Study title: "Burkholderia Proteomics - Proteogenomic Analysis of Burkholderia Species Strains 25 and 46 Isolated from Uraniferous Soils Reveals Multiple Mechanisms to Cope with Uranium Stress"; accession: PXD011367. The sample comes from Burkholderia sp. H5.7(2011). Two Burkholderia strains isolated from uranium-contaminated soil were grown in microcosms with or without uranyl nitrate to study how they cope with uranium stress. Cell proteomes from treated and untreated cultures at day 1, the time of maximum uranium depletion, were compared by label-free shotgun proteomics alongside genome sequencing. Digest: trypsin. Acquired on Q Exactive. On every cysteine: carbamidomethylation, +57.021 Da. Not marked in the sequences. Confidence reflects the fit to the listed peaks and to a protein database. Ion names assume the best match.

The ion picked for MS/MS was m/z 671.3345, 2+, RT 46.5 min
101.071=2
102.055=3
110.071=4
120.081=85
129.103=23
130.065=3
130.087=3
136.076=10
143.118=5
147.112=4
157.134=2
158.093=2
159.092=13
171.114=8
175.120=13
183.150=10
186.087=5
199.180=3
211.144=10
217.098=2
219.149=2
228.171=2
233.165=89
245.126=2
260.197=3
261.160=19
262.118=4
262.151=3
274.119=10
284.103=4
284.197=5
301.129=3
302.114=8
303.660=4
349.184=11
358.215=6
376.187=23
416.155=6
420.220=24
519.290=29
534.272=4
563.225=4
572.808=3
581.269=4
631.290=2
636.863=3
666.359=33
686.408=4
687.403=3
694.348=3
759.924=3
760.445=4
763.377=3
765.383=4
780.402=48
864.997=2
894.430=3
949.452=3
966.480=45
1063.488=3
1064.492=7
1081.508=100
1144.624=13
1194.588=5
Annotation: 1081.508 [y_9]; 233.165 [a_2]; 120.081 [immonium F]; 780.402 [y_7]; 966.480 [y_8]; 666.359 [y_6]; 519.290 [y_5]; 420.220 [y_4]; 376.187 [b_3]; 261.160 [b_2]; 175.120 [y_1]; 159.092 [immonium W]; 349.184 [y_3]; 274.119 [internal DW-CO]; 302.114 [internal DW]; 171.114 [internal VA]; 416.155 [internal DWN]; 1194.588 [y_10]; 143.118 [internal VA-CO]; 563.225 [internal DWNF]; 262.118 [internal NF]; 763.377 [y_7-NH3]; 262.151 [y_2]; 1063.488 [b_9-NH3]; 301.129 [internal WN]; 949.452 [y_8-NH3]; 158.093 [y_1-NH3]; 245.126 [y_2-NH3]
Leading candidate: FIDWNFVASSR - 0.99
Modifications: none
Formula: C63H88N16O17
Calculated monoisotopic mass: 1340.6513 Da
Explained intensity: 78%